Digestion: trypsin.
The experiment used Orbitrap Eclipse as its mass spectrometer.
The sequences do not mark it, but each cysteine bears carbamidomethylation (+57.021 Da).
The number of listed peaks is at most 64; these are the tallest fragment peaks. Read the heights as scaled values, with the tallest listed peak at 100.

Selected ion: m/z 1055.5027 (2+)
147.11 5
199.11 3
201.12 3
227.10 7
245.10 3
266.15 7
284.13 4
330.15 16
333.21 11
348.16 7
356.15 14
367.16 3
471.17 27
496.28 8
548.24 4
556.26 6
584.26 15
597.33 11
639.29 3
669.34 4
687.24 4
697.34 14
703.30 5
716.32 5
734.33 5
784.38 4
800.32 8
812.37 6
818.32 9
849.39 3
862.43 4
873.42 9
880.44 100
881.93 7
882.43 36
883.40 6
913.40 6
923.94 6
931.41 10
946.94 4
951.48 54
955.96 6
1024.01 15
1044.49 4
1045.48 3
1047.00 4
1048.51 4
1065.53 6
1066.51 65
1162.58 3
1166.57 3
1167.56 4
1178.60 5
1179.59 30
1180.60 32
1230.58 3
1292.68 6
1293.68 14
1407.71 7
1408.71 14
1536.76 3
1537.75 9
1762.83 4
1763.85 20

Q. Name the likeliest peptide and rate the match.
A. ISM[Oxidation]PEEDLLN[Deamidated]APGETYSVK
Match confidence: almost certain, 98%

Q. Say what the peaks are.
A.
| m/z | ion |
|---|---|
| 147.11 | y1 |
| 199.11 | internal-PE-CO |
| 201.12 | b2 |
| 227.10 | internal-PE |
| 245.10 | internal-M[Oxidation]P |
| 284.13 | internal-N[Deamidated]AP |
| 330.15 | b3-H2O |
| 333.21 | y3 |
| 348.16 | b3 |
| 356.15 | internal-PEE |
| 471.17 | internal-PEED |
| 496.28 | y4 |
| 548.24 | internal-PGETY |
| 584.26 | internal-PEEDL |
| 597.33 | y5 |
| 697.34 | internal-PEEDLL |
| 703.30 | b6 |
| 800.32 | b7-H2O |
| 818.32 | b7 |
| 862.43 | y8-H2O |
| 873.42 | y16-NH3 2+ |
| 880.44 | y8 |
| 881.93 | y16 2+ |
| 913.40 | b8-H2O |
| 931.41 | b8 |
| 951.48 | y9 |
| 1044.49 | b9 |
| 1047.00 | prec-NH3 2+ |
| 1048.51 | y10-H2O |
| 1066.51 | y10 |
| 1162.58 | y11-NH3 |
| 1166.57 | b11-CH4SO |
| 1179.59 | y11 |
| 1180.60 | y11 isotope |
| 1292.68 | y12 |
| 1407.71 | y13 |
| 1536.76 | y14 |
| 1762.83 | y16 |

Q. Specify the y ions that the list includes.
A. y1, y3, y4, y5, y8, y9, y10, y11, y12, y13, y14 and y16.